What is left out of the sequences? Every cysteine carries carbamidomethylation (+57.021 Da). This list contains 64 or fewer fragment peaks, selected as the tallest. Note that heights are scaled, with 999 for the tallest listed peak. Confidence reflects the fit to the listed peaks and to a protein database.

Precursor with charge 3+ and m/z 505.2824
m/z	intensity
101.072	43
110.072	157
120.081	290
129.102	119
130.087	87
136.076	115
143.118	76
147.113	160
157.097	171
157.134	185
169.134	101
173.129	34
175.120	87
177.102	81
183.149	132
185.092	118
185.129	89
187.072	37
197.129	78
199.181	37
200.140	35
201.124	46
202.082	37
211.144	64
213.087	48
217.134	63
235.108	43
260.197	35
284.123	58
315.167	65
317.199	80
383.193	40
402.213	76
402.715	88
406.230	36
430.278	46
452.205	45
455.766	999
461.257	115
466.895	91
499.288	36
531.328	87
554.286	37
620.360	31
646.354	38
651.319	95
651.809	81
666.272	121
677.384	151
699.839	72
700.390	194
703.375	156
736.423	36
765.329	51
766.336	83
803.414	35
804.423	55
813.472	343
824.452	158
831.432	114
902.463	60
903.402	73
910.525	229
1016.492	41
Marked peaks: 101.072 imm Q; 157.134 a2; 175.120 y1; 185.129 b2; 315.167 y6-NH3(2+); 430.278 y4; 499.288 b5; 531.328 y5; 646.354 y6; 703.375 y7; 831.432 y8
Top hit: ALLSNLAQGDTLAAR (0.99)
Modified residues: none
Calculated mass: 1512.8260 Da
Mass error: -0.4 ppm
Bonds covered: 8 of 14
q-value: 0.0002

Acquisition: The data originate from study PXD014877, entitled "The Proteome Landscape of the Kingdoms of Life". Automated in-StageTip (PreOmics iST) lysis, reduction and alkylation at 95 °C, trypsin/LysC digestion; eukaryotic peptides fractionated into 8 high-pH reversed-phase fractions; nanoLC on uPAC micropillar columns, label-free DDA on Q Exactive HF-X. Experimental condition: organism: Gallus gallus; fraction: high-pH fraction 7. Proteolysis was carried out with trypsin. Fragment ions were generated by HCD.